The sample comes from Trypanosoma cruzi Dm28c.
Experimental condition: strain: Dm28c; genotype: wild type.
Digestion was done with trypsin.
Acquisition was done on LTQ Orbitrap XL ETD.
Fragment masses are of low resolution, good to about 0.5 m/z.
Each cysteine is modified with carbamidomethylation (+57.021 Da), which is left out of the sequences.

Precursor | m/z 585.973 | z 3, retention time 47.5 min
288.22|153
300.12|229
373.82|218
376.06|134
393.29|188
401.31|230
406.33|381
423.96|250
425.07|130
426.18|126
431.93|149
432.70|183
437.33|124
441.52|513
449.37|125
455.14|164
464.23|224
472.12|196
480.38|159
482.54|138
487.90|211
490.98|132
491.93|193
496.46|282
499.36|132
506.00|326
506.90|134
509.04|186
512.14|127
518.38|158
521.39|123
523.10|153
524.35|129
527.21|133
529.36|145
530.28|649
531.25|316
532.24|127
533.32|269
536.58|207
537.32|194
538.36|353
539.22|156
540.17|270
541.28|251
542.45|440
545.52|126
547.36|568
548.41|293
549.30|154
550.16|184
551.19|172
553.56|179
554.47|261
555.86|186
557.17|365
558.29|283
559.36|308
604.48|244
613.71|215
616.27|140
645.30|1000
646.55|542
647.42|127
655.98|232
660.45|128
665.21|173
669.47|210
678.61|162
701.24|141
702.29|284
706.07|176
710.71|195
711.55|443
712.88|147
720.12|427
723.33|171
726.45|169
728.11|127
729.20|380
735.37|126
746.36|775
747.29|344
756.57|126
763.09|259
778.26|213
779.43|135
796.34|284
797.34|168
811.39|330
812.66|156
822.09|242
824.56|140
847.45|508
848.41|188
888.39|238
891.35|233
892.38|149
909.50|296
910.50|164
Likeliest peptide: IWQHGSSLTTDELLR
Confidence: near certain
Mods: none
Monoisotopic mass: 1754.8951 Da
Taxon: Trypanosoma cruzi
Measured neutral mass: 1754.897 Da
Order not fixed by the main ion series: Q3-S7, L14-R15
Peak annotations: 288.22 -> y2+, 401.31 -> y3+, 530.28 -> y4+, 645.30 -> y5+, 746.36 -> y6+, 847.45 -> y7+, 729.20 -> y13++, 822.09 -> y14++, 300.12 -> b2+, 796.34 -> b7+, 909.50 -> b8+, 506.00 -> b9++, 613.71 -> b11++, 747.29 -> y6+ M+1, 797.34 -> b7+ M+1, 848.41 -> y7+ M+1, 910.50 -> b8+ M+1